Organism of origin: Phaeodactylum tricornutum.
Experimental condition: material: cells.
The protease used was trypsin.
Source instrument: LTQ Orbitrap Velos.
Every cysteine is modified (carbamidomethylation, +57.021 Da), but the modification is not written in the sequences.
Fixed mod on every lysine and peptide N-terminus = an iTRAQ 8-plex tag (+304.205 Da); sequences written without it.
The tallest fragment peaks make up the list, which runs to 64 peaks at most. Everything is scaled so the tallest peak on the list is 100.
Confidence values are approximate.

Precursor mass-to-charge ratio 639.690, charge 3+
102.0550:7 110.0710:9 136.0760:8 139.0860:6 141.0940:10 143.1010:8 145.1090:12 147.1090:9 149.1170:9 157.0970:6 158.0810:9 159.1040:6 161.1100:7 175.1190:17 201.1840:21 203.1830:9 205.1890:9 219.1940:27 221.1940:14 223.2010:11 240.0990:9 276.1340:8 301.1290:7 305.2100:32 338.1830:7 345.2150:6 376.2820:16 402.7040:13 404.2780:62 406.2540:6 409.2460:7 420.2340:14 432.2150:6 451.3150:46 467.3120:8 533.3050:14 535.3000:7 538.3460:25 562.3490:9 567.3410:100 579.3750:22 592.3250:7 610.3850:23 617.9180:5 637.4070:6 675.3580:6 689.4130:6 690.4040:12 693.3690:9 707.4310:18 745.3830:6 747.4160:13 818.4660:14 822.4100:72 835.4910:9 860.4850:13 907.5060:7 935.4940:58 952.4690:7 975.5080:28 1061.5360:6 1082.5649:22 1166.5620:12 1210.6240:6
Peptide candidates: {"TEGTELFQQQK": "confident, 99%"}
Modifications: only the fixed ones
Molecular formula: C70[13C]14H137N21[15N]2O27
Calculated monoisotopic mass: 1916.0465 Da
Backbone bonds with an ion: 10 of 10
Protein's organism: Phaeodactylum tricornutum
Fragment annotation:
822.4100	b5
935.4940	b6
451.3150	y1
305.2100	intact tag
579.3750	y2
1082.5649	b7
707.4310	y3
818.4660	y4-17
690.4040	y3-17
562.3490	y2-17
693.3690	b4
835.4910	y4
102.0550	E immonium
535.3000	b2
592.3250	b3
406.2540	b1
1210.6240	b8
675.3580	b4-18